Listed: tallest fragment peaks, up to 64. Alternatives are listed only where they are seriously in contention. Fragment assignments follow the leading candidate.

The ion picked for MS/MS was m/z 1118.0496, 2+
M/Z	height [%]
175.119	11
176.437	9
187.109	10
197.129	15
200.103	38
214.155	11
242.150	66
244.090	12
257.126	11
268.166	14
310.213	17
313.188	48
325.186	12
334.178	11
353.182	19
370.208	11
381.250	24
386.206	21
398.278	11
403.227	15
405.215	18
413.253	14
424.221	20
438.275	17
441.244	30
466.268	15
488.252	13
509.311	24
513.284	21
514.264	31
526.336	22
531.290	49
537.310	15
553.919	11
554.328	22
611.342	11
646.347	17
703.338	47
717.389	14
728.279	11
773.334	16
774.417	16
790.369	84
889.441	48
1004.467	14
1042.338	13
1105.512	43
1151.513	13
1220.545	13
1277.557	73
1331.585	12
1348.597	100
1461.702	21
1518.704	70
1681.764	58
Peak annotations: internal-VS at 187.109 | internal-AQ at 200.103 | a3 at 214.155 | b3 at 242.150 | internal-QQ at 257.126 | b4 at 313.188 | internal-LYG at 334.178 | internal-GLAQ at 370.208 | y3-17 at 386.206 | y3 at 403.227 | internal-QLY at 405.215 | a5 at 413.253 | b5-17 at 424.221 | b5 at 441.244 | y4-17 at 514.264 | a6 at 526.336 | y4 at 531.290 | b6-17 at 537.310 | b6 at 554.328 | y6 at 703.338 | b7 at 717.389 | y7-17 at 773.334 | b8 at 774.417 | y7 at 790.369 | y8 at 889.441 | y9 at 1004.467 | y10 at 1105.512 | y11 at 1220.545 | y12 at 1277.557 | y13-17 at 1331.585 | y13 at 1348.597 | y14 at 1461.702 | y15 at 1518.704 | y16 at 1681.764
Candidate peptides:
1) AGLAQLYGIAGDTN[Deamidated]VSGDQQQK (very high, 99%)
Modifications: deamidation on N14
Chemical formula: C94H151N27O36
Theoretical neutral mass: 2234.0815 Da
Precursor error: +1.4 ppm
Share of listed intensity explained: 78%
Bonds covered: 16 of 21
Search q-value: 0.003

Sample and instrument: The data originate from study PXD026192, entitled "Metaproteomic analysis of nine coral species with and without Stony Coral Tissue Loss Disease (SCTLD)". Sample conditions: organism: Pseudodiploria clivosa; material: coral nubbin (tissue with skeleton). The digestion used trypsin. The experiment used Orbitrap Fusion Lumos as its mass spectrometer.